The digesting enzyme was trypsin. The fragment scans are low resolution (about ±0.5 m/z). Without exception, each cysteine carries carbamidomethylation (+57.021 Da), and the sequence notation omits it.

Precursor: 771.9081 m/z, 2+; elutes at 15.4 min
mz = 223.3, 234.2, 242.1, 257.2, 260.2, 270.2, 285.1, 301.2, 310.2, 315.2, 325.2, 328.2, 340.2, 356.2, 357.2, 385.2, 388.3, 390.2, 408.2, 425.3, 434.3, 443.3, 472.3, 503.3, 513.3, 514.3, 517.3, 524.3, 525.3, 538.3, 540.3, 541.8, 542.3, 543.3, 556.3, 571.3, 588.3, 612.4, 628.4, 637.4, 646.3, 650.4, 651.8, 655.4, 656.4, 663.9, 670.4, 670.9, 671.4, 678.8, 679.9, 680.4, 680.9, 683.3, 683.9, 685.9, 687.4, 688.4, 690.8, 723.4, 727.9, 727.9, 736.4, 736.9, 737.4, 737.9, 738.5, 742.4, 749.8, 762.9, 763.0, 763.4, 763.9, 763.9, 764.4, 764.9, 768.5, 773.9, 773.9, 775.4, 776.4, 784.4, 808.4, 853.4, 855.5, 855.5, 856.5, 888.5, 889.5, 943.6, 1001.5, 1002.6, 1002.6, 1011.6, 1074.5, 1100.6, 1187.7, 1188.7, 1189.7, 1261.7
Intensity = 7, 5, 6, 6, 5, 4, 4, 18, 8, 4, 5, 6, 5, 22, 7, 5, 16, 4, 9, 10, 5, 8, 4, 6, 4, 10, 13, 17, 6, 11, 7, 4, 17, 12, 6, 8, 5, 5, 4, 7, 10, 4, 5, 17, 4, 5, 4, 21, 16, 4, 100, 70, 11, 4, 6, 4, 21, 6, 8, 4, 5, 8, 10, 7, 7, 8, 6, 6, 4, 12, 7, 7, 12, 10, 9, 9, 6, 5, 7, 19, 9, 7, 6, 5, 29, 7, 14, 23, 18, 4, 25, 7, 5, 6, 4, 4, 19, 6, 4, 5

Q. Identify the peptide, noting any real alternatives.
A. AQGVSVIIEEESPGK 0.90

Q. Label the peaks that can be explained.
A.
b3 257.2
y3 301.2
a4 328.2
b4 356.2
b4 iso1 357.2
y4 388.3
b5-H2O 425.3
b5 443.3
a6 514.3
y5 517.3
b6-H2O 524.3
b6 542.3
y6-H2O 628.4
b7-H2O 637.4
y6 646.3
b7 655.4
b7 iso1 656.4
y14++ 736.4
p-H2O++ 762.9
b8 768.5
y7 775.4
y7 iso1 776.4
y8 888.5
y9 1001.5
y9 iso1 1002.6
y10 1100.6
y11 1187.7
y11 iso1 1188.7

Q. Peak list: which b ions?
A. b3, b4, b5, b6, b7 and b8.

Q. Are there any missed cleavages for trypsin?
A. None present.

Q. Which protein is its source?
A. SAGA complex/NuA4 acetyltransferase complex subunit TRA1 (TRA1, P38811), residues 2219 to 2233.

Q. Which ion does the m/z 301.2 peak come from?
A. m/z 301.2, ion y3, the last 3 residues (PGK), charge 1+.